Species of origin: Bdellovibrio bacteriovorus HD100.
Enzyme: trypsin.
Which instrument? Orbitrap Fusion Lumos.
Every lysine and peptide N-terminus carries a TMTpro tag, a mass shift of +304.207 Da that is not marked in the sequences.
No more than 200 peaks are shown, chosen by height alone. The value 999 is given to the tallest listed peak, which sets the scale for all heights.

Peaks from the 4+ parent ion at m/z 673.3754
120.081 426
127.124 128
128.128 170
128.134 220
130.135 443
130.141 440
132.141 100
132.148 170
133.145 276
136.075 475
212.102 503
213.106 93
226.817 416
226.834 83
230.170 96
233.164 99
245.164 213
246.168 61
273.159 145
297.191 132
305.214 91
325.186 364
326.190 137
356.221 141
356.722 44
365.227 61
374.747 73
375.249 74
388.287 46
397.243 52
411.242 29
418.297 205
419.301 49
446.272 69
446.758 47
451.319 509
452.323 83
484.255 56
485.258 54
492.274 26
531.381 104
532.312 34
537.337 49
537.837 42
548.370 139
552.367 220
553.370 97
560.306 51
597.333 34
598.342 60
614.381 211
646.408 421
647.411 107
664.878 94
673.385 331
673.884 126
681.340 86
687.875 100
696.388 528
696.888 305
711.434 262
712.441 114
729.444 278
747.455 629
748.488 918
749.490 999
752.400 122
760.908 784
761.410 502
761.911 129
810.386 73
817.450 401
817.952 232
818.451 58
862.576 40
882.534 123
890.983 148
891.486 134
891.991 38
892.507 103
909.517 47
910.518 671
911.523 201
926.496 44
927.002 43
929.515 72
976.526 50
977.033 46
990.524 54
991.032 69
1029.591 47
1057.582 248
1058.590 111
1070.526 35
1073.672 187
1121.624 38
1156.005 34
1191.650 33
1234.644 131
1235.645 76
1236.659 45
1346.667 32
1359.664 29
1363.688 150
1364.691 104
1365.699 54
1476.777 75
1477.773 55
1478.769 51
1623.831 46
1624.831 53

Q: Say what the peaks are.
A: y1 (451.319) | y2 (614.381) | y3 (711.434) | y3(2+) (356.221) | y7 (1121.624) | y10(2+) (696.388) | y11(2+) (760.908) | y12(2+) (817.450) | y13(2+) (890.983) | b1 (418.297) | b2 (531.381) | b3 (646.408) | b4 (747.455) | b5 (910.518) | b6 (1057.582) | b14(2+) (926.496) | b15(2+) (990.524) | y10-17(2+) (687.875) | y11-17(2+) (752.400) | b4-18 (729.444) | b5-18 (892.507) | a6 (1029.591) | imm(F) (120.081) | imm(Y) (136.075) | cleaved tag (305.214) | reporter ion (127.124) | reporter ion (128.128) | reporter ion (128.134) | reporter ion (130.135) | reporter ion (130.141) | reporter ion (132.141) | reporter ion (132.148) | reporter ion (133.145) | y3(2+) iso1 (356.722) | b1 iso1 (419.301) | y1 iso1 (452.323) | b3 iso1 (647.411) | y10(2+) iso1 (696.888) | y3 iso1 (712.441) | y11(2+) iso1 (761.410) | y11(2+) iso2 (761.911) | y12(2+) iso1 (817.952) | y12(2+) iso2 (818.451) | y13(2+) iso1 (891.486) | y13(2+) iso2 (891.991) | b5 iso1 (911.523) | b14(2+) iso1 (927.002) | b15(2+) iso1 (991.032) | b6 iso1 (1058.590)

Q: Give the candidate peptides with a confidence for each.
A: ILDTYFIEGGRPANQPYK
Certainty: 99%
Other candidates: -

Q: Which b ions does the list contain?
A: b1, b2, b3, b4, b5, b6, b14 and b15.

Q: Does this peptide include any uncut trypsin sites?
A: None present.

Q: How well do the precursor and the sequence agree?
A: Calculated m/z 673.3754 implies an error of 0.0 ppm.

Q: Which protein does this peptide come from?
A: Putative 2-nitropropane dioxygenase (Bd1705, Q6MMD1), residues 73 to 90.